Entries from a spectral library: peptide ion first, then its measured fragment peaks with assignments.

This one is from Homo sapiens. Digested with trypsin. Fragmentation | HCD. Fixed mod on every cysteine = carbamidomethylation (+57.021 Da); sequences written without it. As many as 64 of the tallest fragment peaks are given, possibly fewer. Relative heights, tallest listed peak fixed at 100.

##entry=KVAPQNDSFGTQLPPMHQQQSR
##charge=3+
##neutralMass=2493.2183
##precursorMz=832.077
# m/z | I | label
101.0714 | 9 | imm. Q
110.0717 | 5 | imm. H
120.0811 | 8 | imm. F
129.1023 | 41 | 
130.0865 | 5 | 
133.0432 | 3 | 
136.0758 | 9 | 
147.1128 | 13 | 
155.1184 | 9 | 
175.1194 | 13 | y1
186.1239 | 4 | 
226.1189 | 5 | internal PQ
228.1709 | 3 | b2
237.1353 | 3 | 
244.1664 | 4 | 
249.1603 | 3 | 
272.1725 | 4 | 
281.1966 | 3 | b3-H2O
294.1816 | 8 | 
299.2076 | 26 | b3
371.1388 | 4 | 
455.1910 | 4 | internal PQND
499.2891 | 12 | 
506.2436 | 5 | y8++
514.3674 | 4 | 
518.2675 | 5 | y4
539.2471 | 4 | 
554.7695 | 90 | y9++
564.2759 | 4 | b11-H2O++
564.7789 | 4 | b11-H2O++ iso1
570.3279 | 3 | 
618.3267 | 3 | 
628.8138 | 5 | 
635.3338 | 9 | 
636.3448 | 9 | 
646.3290 | 12 | y5
783.3856 | 9 | y6
826.7339 | 4 | 
844.4102 | 4 | 
860.4485 | 15 | 
861.4619 | 17 | 
872.4514 | 4 | 
878.8296 | 3 | 
895.4127 | 9 | 
914.4304 | 3 | y7
975.4197 | 5 | 
987.4880 | 5 | b9
1011.4756 | 29 | y8
1044.5188 | 7 | b10
1055.4894 | 3 | 
1065.5027 | 3 | 
1070.4930 | 3 | 
1088.5059 | 4 | 
1091.5173 | 4 | y9-NH3
1098.5183 | 16 | y19++
1108.5319 | 100 | y9
1130.4951 | 3 | 
1134.5322 | 5 | 
1145.5665 | 10 | b11
1164.5531 | 3 | 
1221.6021 | 3 | y10
1273.6233 | 15 | b12
1386.6913 | 16 | b13
1926.4674 | 3 | 
Assignment confidence: 0.99